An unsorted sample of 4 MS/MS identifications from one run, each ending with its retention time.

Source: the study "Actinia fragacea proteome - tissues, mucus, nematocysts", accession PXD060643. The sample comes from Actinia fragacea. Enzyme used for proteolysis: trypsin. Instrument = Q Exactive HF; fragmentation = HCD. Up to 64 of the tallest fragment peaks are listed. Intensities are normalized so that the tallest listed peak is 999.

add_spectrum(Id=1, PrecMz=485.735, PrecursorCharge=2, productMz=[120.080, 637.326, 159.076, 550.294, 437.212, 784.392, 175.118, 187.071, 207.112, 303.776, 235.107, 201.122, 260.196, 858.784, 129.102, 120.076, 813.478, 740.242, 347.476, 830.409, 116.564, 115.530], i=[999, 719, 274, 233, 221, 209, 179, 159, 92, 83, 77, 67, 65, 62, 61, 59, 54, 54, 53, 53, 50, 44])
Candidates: {"DAFSLFDR": "very high"}
Ion assignments:
- 120.08: F immonium
- 637.33: y5
- 159.08: a2
- 550.29: y4
- 437.21: y3
- 784.39: y6
- 175.12: y1
- 187.07: b2
- 207.11: int FS-28
- 235.11: int FS
- 201.12: int SL
Eluted at 60.1 min

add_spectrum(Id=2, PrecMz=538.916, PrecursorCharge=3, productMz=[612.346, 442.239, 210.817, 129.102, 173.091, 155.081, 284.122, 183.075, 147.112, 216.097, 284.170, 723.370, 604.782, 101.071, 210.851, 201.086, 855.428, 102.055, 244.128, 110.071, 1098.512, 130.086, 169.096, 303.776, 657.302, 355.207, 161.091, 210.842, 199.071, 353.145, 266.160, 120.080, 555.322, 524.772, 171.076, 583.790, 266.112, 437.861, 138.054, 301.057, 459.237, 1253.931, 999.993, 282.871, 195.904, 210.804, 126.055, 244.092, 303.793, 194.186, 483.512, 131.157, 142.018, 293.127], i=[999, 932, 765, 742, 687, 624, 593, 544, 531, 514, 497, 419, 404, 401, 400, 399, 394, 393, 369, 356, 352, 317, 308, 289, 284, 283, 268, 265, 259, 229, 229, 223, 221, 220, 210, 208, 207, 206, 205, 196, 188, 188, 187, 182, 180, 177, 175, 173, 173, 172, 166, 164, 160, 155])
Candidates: {"EATSQENDQGISAHK": "very high"}
Ion assignments:
- 612.35: y6
- 442.24: y4
- 129.10: y1-18
- 173.09: a2
- 284.12: b3-18
- 183.08: b2-18
- 147.11: y1
- 216.10: int SQ
- 284.17: y2
- 723.37: y7-17
- 604.78: y11-18^2
- 101.07: Q immonium
- 201.09: b2
- 855.43: y8
- 102.06: a1
- 110.07: H immonium
- 1098.51: y10
- 130.09: y1-17
- 657.30: y12^2
- 355.21: y3
- 266.16: y2-18
- 555.32: y5
- 244.09: int EN
Eluted at 9.1 min

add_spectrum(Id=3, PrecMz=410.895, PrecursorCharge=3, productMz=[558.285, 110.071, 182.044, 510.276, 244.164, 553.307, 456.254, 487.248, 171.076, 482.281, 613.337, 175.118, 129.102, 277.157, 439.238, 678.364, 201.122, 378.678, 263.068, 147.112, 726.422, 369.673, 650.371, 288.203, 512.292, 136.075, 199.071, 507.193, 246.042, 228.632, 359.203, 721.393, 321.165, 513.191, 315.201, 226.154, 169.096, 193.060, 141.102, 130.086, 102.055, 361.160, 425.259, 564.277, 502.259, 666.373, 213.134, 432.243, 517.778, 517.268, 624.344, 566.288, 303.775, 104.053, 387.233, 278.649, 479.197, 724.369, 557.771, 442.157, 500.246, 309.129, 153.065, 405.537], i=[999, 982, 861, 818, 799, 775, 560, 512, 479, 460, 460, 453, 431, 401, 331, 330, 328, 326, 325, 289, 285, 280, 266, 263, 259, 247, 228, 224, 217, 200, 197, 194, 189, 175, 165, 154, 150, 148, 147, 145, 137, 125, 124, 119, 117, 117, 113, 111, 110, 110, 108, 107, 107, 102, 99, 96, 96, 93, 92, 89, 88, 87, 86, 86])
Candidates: {"RGPQAPAPPPSR": "very high"}
Ion assignments:
- 510.28: b5
- 553.31: y5
- 456.25: y4
- 482.28: a5
- 175.12: y1
- 277.16: y5^2
- 439.24: b4
- 678.36: b7
- 650.37: a7
- 228.63: y4^2
- 359.20: y3
- 721.39: y7
- 624.34: y6
Eluted at 12.5 min

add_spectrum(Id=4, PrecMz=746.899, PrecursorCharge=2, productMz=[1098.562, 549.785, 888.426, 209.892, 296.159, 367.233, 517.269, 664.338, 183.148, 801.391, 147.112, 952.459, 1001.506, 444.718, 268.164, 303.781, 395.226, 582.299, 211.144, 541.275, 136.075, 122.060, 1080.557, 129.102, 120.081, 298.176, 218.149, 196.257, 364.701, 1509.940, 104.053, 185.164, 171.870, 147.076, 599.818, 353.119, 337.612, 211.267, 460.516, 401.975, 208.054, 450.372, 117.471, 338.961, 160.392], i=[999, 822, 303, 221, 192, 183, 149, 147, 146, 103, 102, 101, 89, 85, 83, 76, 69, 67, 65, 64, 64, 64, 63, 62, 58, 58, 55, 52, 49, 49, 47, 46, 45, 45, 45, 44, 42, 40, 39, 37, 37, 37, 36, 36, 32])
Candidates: {"[-17.0265]-QALVPISHFGGGQAK": "very high"}
Ion assignments:
- 1098.56: y11
- 549.79: y11^2
- 888.43: y9
- 296.16: b3
- 367.23: a4
- 517.27: y6
- 664.34: y7
- 183.15: int PI-28
- 801.39: y8
- 147.11: y1
- 1001.51: y10
- 444.72: y9^2
- 268.16: a3
- 395.23: b4
- 582.30: int PISHF
- 211.14: int PI
- 541.28: y11-17^2
- 1080.56: y11-18
- 129.10: y1-18
- 120.08: F immonium
- 298.18: int PIS
- 218.15: y2
Eluted at 49.4 min